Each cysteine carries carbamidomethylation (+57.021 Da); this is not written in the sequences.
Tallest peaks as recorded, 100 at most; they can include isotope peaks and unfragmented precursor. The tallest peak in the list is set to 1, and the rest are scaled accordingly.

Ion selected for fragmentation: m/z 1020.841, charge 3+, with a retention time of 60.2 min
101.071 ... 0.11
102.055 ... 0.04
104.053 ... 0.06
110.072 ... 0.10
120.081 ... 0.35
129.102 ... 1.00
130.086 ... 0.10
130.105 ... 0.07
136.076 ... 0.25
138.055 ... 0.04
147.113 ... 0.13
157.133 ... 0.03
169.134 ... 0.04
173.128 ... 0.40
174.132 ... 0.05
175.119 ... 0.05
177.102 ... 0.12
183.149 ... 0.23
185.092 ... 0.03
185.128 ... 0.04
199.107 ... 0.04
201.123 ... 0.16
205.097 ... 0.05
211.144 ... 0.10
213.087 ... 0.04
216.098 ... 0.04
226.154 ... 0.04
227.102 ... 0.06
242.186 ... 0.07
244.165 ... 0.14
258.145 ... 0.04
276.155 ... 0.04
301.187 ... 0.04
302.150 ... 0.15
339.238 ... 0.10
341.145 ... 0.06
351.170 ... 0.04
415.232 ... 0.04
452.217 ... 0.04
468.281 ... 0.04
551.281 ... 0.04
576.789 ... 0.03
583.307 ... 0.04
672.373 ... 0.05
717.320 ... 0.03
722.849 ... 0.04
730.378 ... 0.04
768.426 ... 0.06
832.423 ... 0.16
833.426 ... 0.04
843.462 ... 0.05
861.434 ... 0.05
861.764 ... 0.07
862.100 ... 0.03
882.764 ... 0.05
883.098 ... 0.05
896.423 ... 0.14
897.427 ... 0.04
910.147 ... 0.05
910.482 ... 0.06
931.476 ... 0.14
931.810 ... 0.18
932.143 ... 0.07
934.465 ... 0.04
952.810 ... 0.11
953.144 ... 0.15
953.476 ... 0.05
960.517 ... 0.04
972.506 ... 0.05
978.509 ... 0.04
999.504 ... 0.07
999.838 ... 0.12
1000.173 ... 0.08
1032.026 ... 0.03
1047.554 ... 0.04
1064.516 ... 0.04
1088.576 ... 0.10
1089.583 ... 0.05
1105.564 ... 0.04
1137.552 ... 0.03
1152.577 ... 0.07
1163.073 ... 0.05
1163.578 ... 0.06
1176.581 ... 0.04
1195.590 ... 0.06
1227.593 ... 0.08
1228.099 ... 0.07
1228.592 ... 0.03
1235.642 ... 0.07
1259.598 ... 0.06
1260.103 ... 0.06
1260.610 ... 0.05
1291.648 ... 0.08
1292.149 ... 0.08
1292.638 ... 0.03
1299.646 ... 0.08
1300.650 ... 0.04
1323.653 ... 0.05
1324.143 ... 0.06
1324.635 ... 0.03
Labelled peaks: 147.113 is y1 +K; 351.170 is y3 +GM[Oxidation]; 452.217 is y4 +T; 896.423 is y8; 1152.577 is y11 +GAK; 576.789 is y11++; 1299.646 is y12 +F; 1137.552 is y20++; 1259.598 is y22++ +ED; 1323.653 is y23++ +K; 952.810 is y25+++ +PI; 205.097 is b2 +GF; 302.150 is b3 +P; 415.232 is b4 +I; 672.373 is b6 +KE; 934.465 is b8 +DF; 1047.554 is b9 +L; 1176.581 is b10 +E; 129.102 is y1-H2O; 130.086 is y1-NH3; 832.423 is y8-CH4SO; 960.517 is y9-CH4SO; 1088.576 is y11-CH4SO; 1235.642 is y12-CH4SO; 1105.564 is y20-CH4SO++; 1227.593 is y22-CH4SO++; 1291.648 is y23-CH4SO++; 177.102 is a2; 999.504 is precursor-CH4SO+++; 339.238 is internal PIK; 468.281 is internal PIKE; 583.307 is internal PIKED; 730.378 is internal PIKEDF; 101.071 is imm. Q; 102.055 is imm. E; 104.053 is imm. M; 120.081 is imm. F; 130.105 is y1-H2O 13C; 833.426 is y8-CH4SO 13C; 897.427 is y8 13C; 953.144 is y25+++ 13C; 953.476 is y25+++ 13C2; 999.838 is precursor-CH4SO+++ 13C; 1000.173 is precursor-CH4SO+++ 13C2; 1089.583 is y11-CH4SO 13C; 1228.099 is y22-CH4SO++ 13C; 1228.592 is y22-CH4SO++ 13C2; 1260.103 is y22++ 13C; 1260.610 is y22++ 13C2; 1292.149 is y23-CH4SO++ 13C; 1300.650 is y12 13C
Best candidate: GFPIKEDFLEQSEQLFGAKPM[Oxidation]SLTGM[Oxidation]K, almost certain
PTMs: oxidation on M21 and oxidation on M26
Chemical formula: C137H214N32O43S2
Intensity explained: 57%
Bonds covered: 15 of 26
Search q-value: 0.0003
Observed mass: 3059.501 Da

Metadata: The peptides result from digestion with trypsin. Recorded on Q Exactive HF-X.